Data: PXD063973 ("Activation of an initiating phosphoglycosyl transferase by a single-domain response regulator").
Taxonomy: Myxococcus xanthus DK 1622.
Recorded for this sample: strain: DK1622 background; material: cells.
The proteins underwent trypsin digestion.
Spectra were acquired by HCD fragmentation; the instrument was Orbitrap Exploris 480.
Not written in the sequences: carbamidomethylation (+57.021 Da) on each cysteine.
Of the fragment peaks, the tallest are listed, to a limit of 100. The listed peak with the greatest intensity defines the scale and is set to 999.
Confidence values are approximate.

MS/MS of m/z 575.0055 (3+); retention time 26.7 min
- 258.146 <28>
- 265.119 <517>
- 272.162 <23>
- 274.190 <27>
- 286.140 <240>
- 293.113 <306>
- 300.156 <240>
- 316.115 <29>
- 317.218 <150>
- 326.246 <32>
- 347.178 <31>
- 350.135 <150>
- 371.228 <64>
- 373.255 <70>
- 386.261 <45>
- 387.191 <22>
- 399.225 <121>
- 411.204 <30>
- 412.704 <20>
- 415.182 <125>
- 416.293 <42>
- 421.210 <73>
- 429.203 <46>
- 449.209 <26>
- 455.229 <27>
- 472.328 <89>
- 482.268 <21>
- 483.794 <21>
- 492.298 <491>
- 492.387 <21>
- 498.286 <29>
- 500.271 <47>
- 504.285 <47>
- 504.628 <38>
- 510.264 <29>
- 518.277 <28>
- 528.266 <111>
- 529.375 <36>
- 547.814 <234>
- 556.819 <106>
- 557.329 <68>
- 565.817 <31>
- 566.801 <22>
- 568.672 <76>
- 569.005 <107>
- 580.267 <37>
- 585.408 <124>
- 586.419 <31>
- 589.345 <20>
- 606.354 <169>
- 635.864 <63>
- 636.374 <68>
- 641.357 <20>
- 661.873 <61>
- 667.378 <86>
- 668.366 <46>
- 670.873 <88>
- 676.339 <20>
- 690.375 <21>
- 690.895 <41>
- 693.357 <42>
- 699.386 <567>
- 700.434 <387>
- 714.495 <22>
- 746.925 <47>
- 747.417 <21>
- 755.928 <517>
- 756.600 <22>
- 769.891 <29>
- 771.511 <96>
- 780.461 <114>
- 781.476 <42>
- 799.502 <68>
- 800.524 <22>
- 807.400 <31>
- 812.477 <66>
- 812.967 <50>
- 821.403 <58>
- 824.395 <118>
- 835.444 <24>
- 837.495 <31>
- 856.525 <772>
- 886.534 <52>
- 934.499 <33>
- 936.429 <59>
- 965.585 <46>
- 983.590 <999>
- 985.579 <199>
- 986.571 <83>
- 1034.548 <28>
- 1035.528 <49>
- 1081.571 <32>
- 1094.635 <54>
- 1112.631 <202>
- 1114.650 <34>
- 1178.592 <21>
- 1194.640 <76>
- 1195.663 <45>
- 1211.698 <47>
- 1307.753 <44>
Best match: VLLGEVEPDGGKLVIGK, very strong, 99%
Modified residues: none
Formula: C78H135N19O24
Calculated mass: 1721.9927 Da
Mass error: +1.1 ppm
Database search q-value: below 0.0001
Source protein: ABC transporter, ATP-binding protein (MXAN_2407, Q1D9P6)
Location: 367-383
Observed mass: 1721.995 Da
Residues the ladder does not order: G11-K12, I15-K17
Annotated peaks: y10 = 983.59 | y14^2+ = 699.39 | y15^2+ = 755.93 | y10^2+ = 492.30 | internal-GEV = 286.14 | internal-LGE = 300.16 | y11-H2O^2+ = 547.81 | y11 = 1112.63 | y12^2+ = 606.35 | y3 = 317.22 | internal-GEVE = 415.18 | internal-LGEV = 399.23 | precursor-H2O^3+ = 569.01 | y11^2+ = 556.82 | y8 = 771.51 | y13^2+ = 670.87 | b12 = 1194.64 | y16^2+ = 812.48 | y13-H2O^2+ = 661.87 | y11-H2O = 1094.64 | y9 = 886.53 | y15-H2O^2+ = 746.93 | y12 = 1211.70 | y15^3+ = 504.29 | y10-H2O = 965.59 | y8^2+ = 386.26 | y4 = 416.29 | y5 = 529.38 | b9-H2O = 934.50 | b3 = 326.25 | internal-PDGGK = 455.23 | y7 = 714.50 | y14-H2O^2+ = 690.38 | y15-NH3^2+ = 747.42
Likely co-fragmented peptide: YEGVDLVVVR [z=2] - y2 = 274.19 | b2 = 293.11 | b3 = 350.14 | y3 = 373.26 | y4 = 472.33 | y5 = 585.41 | y6 = 700.43 | y7 = 799.50 | y8 = 856.53